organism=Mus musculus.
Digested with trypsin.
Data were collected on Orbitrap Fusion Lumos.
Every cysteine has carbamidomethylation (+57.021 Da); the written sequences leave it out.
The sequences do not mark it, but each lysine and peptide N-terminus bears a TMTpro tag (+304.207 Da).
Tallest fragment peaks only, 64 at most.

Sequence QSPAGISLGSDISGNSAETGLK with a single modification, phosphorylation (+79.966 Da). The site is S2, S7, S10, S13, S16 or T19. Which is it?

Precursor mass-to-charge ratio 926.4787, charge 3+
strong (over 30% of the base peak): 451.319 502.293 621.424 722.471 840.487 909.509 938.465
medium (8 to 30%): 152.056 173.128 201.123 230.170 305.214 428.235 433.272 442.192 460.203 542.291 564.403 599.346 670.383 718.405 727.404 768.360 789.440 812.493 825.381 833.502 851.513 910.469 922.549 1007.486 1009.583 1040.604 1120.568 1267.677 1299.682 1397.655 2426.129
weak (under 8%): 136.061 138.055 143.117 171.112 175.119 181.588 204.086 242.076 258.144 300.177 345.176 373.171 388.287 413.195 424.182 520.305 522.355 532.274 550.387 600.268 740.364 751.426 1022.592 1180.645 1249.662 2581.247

With the modification on S2 there is a fit to b4 at 768.360, b5 at 825.381 and b6 at 938.465; with it on S7 there is not. The ions b4 at 768.360, b5 at 825.381 and b6 at 938.465 fit S2 and not S10. Fits S2, not S13: b4 at 768.360, b5 at 825.381 and b6 at 938.465. The peptide is QS[Phospho]PAGISLGSDISGNSAETGLK; the site is S2.

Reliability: very high, 99%
What each peak is: 451.319 [y1], 564.403 [y2], 621.424 [y3], 722.471 [y4], 851.513 [y5], 922.549 [y6], 1009.583 [y7], 1180.645 [y9], 1267.677 [y10], 433.272 [b1], 600.268 [b2], 768.360 [b4], 825.381 [b5], 938.465 [b6], 1397.655 [b11], 833.502 [y5-H2O], 1249.662 [y10-H2O], 502.293 [b2-H3PO4], 599.346 [b3-H3PO4], 670.383 [b4-H3PO4], 727.404 [b5-H3PO4], 840.487 [b6-H3PO4], 1007.486 [b7-H2O], 1040.604 [b8-H3PO4], 1120.568 [b8-H2O], 1299.682 [b11-H3PO4], 740.364 [a4], 910.469 [a6], 143.117 [int. GI-CO], 171.112 [int. GI], 173.128 [int. IS-CO], 201.123 [int. IS], 258.144 [int. GIS], 345.176 [int. SLGS], 373.171 [int. LGSD], 305.214 [cleaved tag]